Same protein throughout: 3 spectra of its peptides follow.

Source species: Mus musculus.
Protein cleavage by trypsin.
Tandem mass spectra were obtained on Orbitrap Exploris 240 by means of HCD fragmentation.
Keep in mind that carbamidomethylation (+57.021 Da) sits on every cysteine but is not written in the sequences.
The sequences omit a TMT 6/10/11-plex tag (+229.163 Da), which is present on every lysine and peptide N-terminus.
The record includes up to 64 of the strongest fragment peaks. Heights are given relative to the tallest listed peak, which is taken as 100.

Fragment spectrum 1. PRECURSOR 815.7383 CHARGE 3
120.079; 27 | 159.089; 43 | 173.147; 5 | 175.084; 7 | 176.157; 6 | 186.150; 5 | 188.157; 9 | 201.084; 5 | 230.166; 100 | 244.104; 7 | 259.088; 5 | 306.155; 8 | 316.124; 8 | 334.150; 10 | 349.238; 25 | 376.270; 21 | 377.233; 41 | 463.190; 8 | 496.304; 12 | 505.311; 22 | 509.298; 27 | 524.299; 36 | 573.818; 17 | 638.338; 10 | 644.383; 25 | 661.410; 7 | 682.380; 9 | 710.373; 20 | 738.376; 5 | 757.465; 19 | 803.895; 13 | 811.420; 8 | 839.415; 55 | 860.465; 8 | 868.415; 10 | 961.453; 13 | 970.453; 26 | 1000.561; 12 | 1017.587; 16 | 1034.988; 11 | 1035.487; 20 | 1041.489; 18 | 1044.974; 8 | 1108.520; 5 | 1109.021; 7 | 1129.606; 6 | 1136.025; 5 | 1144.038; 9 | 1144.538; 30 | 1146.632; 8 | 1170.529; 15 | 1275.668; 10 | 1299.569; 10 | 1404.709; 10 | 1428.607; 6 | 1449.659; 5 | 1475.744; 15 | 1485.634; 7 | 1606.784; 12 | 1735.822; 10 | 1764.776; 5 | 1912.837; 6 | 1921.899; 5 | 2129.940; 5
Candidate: FFWEMAEEEGWIREK, probability 99%
Ions assigned: 230.17 tag ion, 839.42 b4, 159.09 imm. W, 377.23 b1, 524.30 b2, 509.30 y6++, 120.08 imm. F, 970.45 b5, 644.38 y3-NH3, 349.24 a1, 505.31 y2, 376.27 y1, 1035.49 y14++ isotope, 710.37 b3, 757.47 y4-NH3, 1041.49 b6, 573.82 y7++, 1017.59 y6, 1170.53 b7, 1475.74 y10, 961.45 y13++, 803.90 y11++, 1606.78 y11, 496.30 a2, 1000.56 y6-NH3, 1034.99 y14++, 638.34 y8++, 1299.57 b8, 868.42 y12++, 1404.71 y9, 334.15 FW internal, 1735.82 y12, 1275.67 y8, 682.38 a3, 306.16 FW-CO internal, 811.42 a4, 1146.63 y7, 316.12 WE internal, 463.19 FWE internal, 244.10 GW internal, 1485.63 b10, 661.41 y3, 1428.61 b9, 1129.61 y7-NH3, 201.08 AE internal, 738.38 y10++, 259.09 EE internal, 1921.90 y13

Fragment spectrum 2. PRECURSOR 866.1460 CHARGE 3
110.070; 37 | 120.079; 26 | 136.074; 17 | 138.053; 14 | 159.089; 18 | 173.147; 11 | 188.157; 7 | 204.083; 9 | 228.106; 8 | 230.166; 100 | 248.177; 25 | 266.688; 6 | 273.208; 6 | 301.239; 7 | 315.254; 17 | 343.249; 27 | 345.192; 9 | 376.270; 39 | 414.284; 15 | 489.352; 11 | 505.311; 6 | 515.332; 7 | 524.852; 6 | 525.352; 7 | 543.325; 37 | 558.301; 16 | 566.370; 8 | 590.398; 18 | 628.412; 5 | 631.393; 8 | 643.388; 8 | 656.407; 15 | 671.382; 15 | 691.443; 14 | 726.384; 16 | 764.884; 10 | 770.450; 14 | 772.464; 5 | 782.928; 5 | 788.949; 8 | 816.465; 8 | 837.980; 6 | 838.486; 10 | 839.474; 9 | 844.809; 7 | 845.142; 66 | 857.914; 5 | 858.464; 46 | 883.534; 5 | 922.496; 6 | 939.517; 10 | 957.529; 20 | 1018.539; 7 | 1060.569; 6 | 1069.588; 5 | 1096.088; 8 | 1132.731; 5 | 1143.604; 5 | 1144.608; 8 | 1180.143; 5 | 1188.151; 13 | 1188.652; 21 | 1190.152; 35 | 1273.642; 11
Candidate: LAEISDVWEEM[Oxidation]KTTLK, probability 99%
Ions assigned: 230.17 tag ion, 858.46 b6, 376.27 y1, 543.33 b3, 343.25 b1, 957.53 b7, 159.09 imm. W, 590.40 y3, 315.25 a1, 414.28 b2, 656.41 b4, 691.44 y4, 489.35 y2, 939.52 b7-H2O, 515.33 a3, 1018.54 y13-H2O++, 844.81 precursor-CH4SO+++, 525.35 y5++ isotope, 524.85 y5++, 628.41 a4, 1143.60 b8

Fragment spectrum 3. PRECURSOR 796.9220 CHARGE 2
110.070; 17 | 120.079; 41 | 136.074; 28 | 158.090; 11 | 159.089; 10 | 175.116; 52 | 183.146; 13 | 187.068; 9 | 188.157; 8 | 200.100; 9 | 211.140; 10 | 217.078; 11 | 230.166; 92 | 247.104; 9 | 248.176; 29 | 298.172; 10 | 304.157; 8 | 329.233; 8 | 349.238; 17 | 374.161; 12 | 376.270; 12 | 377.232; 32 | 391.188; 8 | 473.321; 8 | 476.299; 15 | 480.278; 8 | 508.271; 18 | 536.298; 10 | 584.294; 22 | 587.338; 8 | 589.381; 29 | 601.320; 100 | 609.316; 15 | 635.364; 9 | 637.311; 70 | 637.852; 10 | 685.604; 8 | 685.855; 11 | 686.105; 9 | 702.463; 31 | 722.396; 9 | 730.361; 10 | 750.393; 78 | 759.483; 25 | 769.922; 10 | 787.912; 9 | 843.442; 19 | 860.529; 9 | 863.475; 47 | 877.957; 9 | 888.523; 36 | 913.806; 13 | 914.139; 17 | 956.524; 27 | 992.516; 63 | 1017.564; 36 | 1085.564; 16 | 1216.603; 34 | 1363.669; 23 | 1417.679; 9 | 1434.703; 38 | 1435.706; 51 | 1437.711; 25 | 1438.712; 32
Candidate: FMELLEPLSER, probability 99%
Ions assigned: 601.32 y5, 230.17 tag ion, 750.39 b4, 637.31 b3, 992.52 b6, 175.12 y1, 863.48 b5, 120.08 imm. F, 1216.60 y10, 377.23 b1, 956.52 y8, 584.29 y5-NH3, 843.44 y7, 508.27 b2, 349.24 a1, 1085.56 y9, 609.32 a3, 183.15 PL-CO internal, 374.16 y3-NH3, 158.09 y1-NH3, 217.08 SE internal, 211.14 PL internal, 730.36 y6, 298.17 PLS internal, 787.91 precursor-H2O++, 722.40 a4, 391.19 y3, 480.28 a2, 304.16 y2

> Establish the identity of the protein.
Spectrin beta chain, non-erythrocytic 1 (Sptbn1, Q62261).